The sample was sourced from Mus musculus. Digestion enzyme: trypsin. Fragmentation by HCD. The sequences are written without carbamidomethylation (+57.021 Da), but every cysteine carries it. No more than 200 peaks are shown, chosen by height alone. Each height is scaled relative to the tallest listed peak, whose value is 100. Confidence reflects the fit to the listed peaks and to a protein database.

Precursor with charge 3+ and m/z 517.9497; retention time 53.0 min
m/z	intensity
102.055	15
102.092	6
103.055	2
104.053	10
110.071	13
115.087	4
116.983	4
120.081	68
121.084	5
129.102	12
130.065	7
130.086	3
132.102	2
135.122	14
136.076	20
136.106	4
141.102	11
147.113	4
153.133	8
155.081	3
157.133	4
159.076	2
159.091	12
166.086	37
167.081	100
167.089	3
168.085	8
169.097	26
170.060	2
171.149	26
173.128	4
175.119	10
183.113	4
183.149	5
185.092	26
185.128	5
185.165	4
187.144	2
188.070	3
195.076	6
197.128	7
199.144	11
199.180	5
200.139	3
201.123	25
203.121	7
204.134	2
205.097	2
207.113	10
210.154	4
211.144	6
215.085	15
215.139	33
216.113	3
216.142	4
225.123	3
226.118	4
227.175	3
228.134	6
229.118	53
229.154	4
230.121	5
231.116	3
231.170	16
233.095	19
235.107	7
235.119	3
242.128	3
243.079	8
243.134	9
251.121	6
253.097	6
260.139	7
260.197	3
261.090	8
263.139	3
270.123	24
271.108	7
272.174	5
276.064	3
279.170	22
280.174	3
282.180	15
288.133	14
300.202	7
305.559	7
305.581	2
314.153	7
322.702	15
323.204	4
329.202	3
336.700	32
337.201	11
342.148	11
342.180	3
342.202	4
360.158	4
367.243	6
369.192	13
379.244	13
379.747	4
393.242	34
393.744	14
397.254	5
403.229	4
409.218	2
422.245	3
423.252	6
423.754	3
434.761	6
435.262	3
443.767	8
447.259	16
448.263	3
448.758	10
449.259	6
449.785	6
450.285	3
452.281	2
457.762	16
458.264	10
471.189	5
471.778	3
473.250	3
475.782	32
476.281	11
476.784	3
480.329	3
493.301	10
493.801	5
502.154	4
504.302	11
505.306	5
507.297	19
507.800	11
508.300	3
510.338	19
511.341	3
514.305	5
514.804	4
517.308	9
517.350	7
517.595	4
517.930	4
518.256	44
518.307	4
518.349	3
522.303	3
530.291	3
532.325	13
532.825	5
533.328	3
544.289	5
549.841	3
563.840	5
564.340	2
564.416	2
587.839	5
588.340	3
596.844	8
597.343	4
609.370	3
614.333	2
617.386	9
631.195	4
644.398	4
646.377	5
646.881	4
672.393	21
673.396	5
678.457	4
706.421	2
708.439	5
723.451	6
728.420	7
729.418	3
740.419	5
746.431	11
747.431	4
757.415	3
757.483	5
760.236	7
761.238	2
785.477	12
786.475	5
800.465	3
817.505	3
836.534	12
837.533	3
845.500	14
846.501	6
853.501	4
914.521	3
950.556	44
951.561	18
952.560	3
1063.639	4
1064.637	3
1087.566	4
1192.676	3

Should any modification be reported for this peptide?
No, there is none to report.

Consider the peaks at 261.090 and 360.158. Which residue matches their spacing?
The interval measures 99.068 and matches valine (V), residue mass 99.068.

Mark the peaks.
120.081 imm(F), 950.556 y8+, 166.086 y1+, 475.782 y8++, 279.170 y2+, 672.393 internal-PLRHPA, 233.095 a2+, 951.561 y8+ 13C, 447.259 y4+, 102.055 a1+, 282.180 internal-PAL, 110.071 imm(H), 532.325 y9++, 476.281 y8++ 13C, 504.302 internal-PLRH, 342.148 b3-H2O+, 104.053 imm(M), 243.079 b2-H2O+, 596.844 y10++, 261.090 b2+, 367.243 internal-PLR, 673.396 internal-PLRHPA 13C, 587.839 y10-H2O++, 505.306 internal-PLRH 13C, 532.825 y9++ 13C, 544.289 b9-H2O++, 646.377 y11++, 121.084 imm(F) 13C, 740.419 y6+, 471.189 b4-H2O+, 853.501 y7+, 597.343 y10++ 13C, 1087.566 b9-H2O+, 360.158 b3+, 342.202 internal-VEL, 1063.639 y9+, 646.881 y11++ 13C, 167.089 y1+ 13C, 448.263 y4+ 13C, 952.560 y8+ 13C2, 476.784 y8++ 13C2, 280.174 y2+ 13C, 480.329 internal-LPLR, 1192.676 y10+, 588.340 y10-H2O++ 13C, 533.328 y9++ 13C2, 1064.637 y9+ 13C

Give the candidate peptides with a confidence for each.
EMVELPLRHPALF
Match confidence: 99%

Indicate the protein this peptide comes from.
Transitional endoplasmic reticulum ATPase (Vcp, Q01853), residues 218 to 230.

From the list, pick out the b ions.
b2 and b3.

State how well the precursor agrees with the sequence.
The error is -0.4 ppm relative to the theoretical m/z of 517.9499.